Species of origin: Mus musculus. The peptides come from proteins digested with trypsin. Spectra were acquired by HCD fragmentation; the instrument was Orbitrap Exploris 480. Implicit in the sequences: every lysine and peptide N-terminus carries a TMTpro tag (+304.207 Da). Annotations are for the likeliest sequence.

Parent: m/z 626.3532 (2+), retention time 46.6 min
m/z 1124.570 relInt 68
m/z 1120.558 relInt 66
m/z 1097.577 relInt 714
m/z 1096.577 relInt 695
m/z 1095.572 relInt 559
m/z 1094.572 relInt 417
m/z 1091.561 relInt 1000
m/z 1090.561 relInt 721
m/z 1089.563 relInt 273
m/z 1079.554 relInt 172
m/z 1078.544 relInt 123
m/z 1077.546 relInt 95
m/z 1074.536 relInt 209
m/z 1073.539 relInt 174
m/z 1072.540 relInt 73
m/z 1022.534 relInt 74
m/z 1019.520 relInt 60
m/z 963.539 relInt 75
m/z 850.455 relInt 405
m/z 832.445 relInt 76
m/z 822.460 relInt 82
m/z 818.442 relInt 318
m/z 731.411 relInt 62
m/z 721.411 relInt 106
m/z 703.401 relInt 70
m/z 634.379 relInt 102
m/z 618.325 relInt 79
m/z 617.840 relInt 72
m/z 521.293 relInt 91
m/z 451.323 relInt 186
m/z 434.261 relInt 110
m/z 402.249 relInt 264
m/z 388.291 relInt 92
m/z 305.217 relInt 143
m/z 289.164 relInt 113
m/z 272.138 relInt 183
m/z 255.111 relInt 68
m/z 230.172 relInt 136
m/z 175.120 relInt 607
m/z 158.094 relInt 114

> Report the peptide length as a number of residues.
The peptide has 8 residues.

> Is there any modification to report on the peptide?
The answer is no.

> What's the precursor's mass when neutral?
That works out to 1250.692 Da: (m/z − 1.00728) × 2.

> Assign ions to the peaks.
y1: 175.120
b5: 850.455
y7: 818.442
y3: 402.249
y2-NH3: 272.138
whole tag: 305.217
y1-NH3: 158.094
y2: 289.164
b1: 434.261
b4: 721.411
b3: 634.379
b2: 521.293
a5: 822.460
y5: 618.325
b5-H2O: 832.445
b6: 963.539
precursor-NH3(2+): 617.840
b4-H2O: 703.401
y6: 731.411

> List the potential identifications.
  ESLSEINR (99%)